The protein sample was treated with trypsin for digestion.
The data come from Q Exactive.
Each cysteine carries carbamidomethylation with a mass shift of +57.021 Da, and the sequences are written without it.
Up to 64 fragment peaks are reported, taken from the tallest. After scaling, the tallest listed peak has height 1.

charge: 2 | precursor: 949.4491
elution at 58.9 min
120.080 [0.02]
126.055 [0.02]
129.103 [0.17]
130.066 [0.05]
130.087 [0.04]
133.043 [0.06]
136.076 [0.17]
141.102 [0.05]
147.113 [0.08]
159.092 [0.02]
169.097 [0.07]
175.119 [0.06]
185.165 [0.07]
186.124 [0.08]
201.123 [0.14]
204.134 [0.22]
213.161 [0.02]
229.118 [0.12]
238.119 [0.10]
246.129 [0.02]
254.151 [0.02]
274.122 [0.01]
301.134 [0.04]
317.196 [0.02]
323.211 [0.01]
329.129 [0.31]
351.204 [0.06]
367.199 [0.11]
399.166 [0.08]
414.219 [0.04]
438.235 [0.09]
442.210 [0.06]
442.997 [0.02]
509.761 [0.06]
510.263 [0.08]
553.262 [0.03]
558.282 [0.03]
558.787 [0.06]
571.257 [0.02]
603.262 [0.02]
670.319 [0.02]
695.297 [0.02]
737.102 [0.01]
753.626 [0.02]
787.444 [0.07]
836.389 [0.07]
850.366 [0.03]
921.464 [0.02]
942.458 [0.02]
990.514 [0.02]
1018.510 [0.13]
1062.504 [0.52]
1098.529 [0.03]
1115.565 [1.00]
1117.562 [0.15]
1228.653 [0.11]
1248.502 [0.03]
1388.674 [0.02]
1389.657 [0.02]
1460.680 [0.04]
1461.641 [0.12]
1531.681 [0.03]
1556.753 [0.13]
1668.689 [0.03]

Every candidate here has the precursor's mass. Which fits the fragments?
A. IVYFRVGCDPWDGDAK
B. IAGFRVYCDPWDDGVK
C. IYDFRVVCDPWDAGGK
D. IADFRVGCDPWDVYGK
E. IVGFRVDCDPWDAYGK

Answer: E
The counts of b and y ions that match are 2 for A, 1 for B, 2 for C, 4 for D and 11 for E.

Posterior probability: 99%
Peaks accounted for: [(147.113, "y1+"), (204.134, "y2+"), (367.199, "y3+"), (438.235, "y4+"), (553.262, "y5+"), (836.389, "y7+"), (213.161, "b2+"), (787.444, "b7+"), (1062.504, "b9+"), (1460.680, "b12+"), (1531.681, "b13+"), (129.103, "y1-H2O+"), (130.087, "y1-NH3+"), (186.124, "y2-H2O+"), (1668.689, "y14-NH3+"), (185.165, "a2+"), (399.166, "int(DPW)"), (120.080, "Imm-F"), (133.043, "Imm-C(cam)"), (136.076, "Imm-Y"), (159.092, "Imm-W")]